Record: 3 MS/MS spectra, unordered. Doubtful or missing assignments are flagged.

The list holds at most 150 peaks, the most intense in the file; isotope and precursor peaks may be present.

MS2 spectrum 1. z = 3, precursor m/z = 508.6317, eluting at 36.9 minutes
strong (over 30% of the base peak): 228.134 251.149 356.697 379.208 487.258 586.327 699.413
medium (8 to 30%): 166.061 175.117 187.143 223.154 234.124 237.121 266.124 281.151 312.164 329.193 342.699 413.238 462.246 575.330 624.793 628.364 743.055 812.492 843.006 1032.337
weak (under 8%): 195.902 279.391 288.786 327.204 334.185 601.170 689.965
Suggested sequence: LHQPVHLLVGTPGR
Probability: 99%
Error: +0.0 ppm
Share of listed intensity explained: 73%
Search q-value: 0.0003
Residues the ladder does not order: L1-H2, P4-V5, G10-T11, P12-G13
Matched peaks: 175.12: y1; 223.15: a2; 251.15: b2; 266.12: HQ internal; 312.16: y3-NH3; 329.19: y3; 334.19: PVH internal; 356.70: b6 2+; 379.21: b3; 413.24: b7 2+; 462.25: HQPV internal; 487.26: y5; 575.33: b5; 586.33: y6; 628.36: y12-H2O 2+; 699.41: y7; 812.49: y8

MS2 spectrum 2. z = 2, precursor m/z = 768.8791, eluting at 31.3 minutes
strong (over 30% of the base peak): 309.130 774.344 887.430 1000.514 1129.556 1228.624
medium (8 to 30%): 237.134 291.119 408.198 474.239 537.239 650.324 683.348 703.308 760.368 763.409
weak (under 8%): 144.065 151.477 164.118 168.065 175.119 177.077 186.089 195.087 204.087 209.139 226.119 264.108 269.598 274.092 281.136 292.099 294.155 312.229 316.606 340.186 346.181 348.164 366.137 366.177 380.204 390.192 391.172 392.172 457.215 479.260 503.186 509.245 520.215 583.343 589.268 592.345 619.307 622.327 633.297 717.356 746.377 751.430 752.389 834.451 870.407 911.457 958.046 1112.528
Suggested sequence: NGHVEIIANDQGNR
Probability: 99%
Error: -0.3 ppm
Share of listed intensity explained: 94%
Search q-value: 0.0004
Residues the ladder does not order: N1-G2, G12-N13
Matched peaks: 175.12: y1; 195.09: GH internal; 209.14: HV-CO internal; 237.13: HV internal; 281.14: a3; 291.12: b3-H2O; 292.10: b3-NH3; 294.16: GHV internal; 309.13: b3; 346.18: y3; 348.16: HVE-H2O internal; 366.18: HVE internal; 380.20: a4; 390.19: b4-H2O; 391.17: b4-NH3; 392.17: b4-NH3 isotope; 408.20: b4; 457.22: y4-NH3; 474.24: y4; 479.26: HVEI internal; 509.25: a5; 520.22: b5-NH3; 537.24: b5; 589.27: y5; 622.33: a6; 633.30: b6-NH3; 650.32: b6; 683.35: y12 2+; 703.31: y6; 746.38: b7-NH3; 760.37: precursor-NH3 2+; 763.41: b7; 774.34: y7; 834.45: b8; 870.41: y8-NH3; 887.43: y8; 1000.51: y9; 1112.53: y10-NH3; 1129.56: y10; 1228.62: y11

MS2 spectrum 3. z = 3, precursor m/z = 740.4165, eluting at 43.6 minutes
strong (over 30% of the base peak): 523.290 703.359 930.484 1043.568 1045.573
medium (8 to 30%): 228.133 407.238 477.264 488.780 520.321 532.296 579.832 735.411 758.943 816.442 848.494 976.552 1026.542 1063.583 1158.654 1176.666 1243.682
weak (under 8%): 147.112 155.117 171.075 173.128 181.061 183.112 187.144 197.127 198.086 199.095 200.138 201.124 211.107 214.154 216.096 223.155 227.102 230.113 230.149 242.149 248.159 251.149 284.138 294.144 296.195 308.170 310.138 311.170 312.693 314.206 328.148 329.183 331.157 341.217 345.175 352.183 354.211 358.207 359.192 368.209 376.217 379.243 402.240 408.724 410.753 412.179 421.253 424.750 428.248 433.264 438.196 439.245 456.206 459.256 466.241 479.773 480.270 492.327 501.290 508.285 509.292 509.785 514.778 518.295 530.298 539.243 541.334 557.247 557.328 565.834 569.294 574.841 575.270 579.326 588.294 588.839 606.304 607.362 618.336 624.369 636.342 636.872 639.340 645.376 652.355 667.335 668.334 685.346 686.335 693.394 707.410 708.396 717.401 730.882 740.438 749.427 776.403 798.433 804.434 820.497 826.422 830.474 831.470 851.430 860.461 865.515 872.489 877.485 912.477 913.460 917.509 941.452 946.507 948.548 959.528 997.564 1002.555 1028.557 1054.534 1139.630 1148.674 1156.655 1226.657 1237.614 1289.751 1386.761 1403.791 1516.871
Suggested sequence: no reliable match

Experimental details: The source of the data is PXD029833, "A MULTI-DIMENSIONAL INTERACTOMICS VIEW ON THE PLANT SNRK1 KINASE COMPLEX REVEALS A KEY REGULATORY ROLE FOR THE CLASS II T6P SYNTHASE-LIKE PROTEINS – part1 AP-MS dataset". Material from Arabidopsis thaliana was analysed. Digested with trypsin.